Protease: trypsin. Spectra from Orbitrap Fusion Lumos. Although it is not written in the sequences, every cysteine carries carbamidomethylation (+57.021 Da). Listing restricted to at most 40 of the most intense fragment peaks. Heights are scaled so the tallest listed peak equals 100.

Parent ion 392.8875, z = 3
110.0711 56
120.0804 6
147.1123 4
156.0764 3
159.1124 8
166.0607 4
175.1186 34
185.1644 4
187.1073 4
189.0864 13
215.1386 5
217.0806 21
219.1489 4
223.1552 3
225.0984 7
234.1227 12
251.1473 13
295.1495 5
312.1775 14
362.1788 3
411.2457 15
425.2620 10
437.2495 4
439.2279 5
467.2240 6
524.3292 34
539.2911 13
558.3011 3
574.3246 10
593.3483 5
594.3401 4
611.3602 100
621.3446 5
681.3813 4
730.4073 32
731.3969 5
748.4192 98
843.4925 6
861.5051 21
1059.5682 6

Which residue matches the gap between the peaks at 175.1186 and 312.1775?
The observed gap, 137.0589, agrees with the residue mass of histidine (H), 137.0589.

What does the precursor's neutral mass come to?
Evaluating 3 × (m/z − 1.00728) gives 1175.641 Da.

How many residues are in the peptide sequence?
Peptide length = 10 residues.

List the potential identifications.
VSEIHSLVHR
Match confidence: 99%
Alternatives: -

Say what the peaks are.
611.3602	y5
748.4192	y6
110.0711	immonium H
175.1186	y1
524.3292	y4
730.4073	y6-H2O
217.0806	internal SE
861.5051	y7
411.2457	y3
312.1775	y2
251.1473	internal IH
539.2911	y9²⁺
189.0864	internal SE-CO
159.1124	a2
225.0984	internal HS
467.2240	internal SEIH
1059.5682	y9-H2O
843.4925	y7-H2O
295.1495	y2-NH3
731.3969	y6-NH3
593.3483	y5-H2O
187.1073	b2
594.3401	y5-NH3
437.2495	internal HSLV
223.1552	internal IH-CO

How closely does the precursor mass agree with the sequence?
The expected m/z is 392.8876, making the error -0.4 ppm.

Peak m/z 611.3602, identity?
The signal at m/z 611.3602 is annotated y5: the last 5 residues (SLVHR), charge 1+.

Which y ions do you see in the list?
y1, y2, y3, y4, y5, y6, y7 and y9.